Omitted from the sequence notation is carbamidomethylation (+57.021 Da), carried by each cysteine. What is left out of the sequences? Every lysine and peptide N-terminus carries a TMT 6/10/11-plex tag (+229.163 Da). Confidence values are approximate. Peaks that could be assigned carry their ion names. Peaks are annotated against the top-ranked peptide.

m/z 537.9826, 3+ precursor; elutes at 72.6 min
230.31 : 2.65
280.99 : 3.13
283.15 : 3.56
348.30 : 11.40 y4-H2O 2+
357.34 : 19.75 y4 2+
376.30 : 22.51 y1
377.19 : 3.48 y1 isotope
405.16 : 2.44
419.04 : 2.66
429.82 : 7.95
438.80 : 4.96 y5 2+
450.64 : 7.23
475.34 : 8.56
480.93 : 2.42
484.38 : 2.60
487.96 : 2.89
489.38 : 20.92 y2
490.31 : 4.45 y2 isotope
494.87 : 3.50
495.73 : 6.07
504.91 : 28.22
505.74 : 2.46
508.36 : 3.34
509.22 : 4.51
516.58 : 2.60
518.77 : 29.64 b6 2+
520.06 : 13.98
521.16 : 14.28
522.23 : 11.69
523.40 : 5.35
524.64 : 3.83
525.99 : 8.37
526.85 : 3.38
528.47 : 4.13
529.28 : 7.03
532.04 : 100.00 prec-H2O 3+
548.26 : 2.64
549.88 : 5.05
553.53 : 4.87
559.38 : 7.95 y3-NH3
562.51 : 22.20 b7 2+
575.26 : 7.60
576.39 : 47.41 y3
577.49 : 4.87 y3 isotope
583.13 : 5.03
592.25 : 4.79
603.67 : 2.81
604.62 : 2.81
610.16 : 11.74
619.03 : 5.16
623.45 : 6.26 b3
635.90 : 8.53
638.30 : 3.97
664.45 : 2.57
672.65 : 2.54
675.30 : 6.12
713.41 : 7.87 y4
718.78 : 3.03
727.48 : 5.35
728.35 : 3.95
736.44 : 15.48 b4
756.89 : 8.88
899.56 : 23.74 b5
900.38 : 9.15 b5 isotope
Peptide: MVYIYHSLK
Probability: 0.99
Modified residues: only the fixed ones | Formula: C71[13C]8H124N14[15N]2O17S | Mass error: -0.0 ppm | Share of listed intensity explained: 58% | Organism: Homo sapiens | Observed mass: 1610.926 Da | Order not fixed by the main ion series: M1-Y3

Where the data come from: The sample analysed here came from Homo sapiens. Recorded for this sample: material: cells; health: high grade serous ovarian cancer; extract: acetyl-lysine peptide enrichment (acetylome); multiplexed conditions: cell line pairs (platinum-sensitive and resistant), carboplatin 8 h, 24 h or vehicle, plus bridge channel. Cleavage enzyme: trypsin. Fragmentation was carried out by CID, with Orbitrap Fusion as the instrument. Low-resolution MS/MS; allow 0.5 m/z on fragment masses.